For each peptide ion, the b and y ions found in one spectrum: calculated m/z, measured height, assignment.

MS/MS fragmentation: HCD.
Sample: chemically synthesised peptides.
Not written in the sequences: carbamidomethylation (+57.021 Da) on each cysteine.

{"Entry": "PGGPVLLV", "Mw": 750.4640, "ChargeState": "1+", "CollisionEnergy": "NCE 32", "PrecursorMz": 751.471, "peakList": {"155.08": [400, "b2"],"212.10": [1400, "b3"],"309.16": [1100, "b4"],"344.25": [200, "y3"],"408.22": [8701, "b5"],"521.31": [10000, "b6"],"540.38": [400, "y5"],"597.40": [200, "y6"],"634.39": [3999, "b7"]}}

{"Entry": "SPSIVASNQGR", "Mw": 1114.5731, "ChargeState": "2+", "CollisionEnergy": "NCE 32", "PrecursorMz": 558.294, "peakList": {"175.12": [900, "y1"],"185.09": [2700, "b2"],"272.12": [2200, "b3"],"385.21": [1200, "b4"],"474.24": [900, "y4"],"484.28": [1000, "b5"],"514.78": [900, "y10^2+"],"561.27": [3799, "y5"],"632.31": [8999, "y6"],"731.38": [10000, "y7"],"844.46": [1801, "y8"],"931.50": [3701, "y9"]}}

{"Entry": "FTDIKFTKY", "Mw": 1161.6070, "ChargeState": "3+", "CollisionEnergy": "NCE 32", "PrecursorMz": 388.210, "peakList": {"182.08": [10000, "y1"],"249.12": [3000, "b2"],"279.65": [200, "y4^2+"],"310.18": [8701, "y2"],"343.70": [2300, "y5^2+"],"364.15": [2600, "b3"],"400.24": [2700, "y6^2+"],"411.22": [5000, "y3"],"457.75": [1500, "y7^2+"],"508.28": [2000, "y8^2+"],"558.29": [7300, "y4"],"605.33": [3201, "b5"],"686.39": [7100, "y5"],"799.47": [1700, "y6"],"914.50": [500, "y7"]}}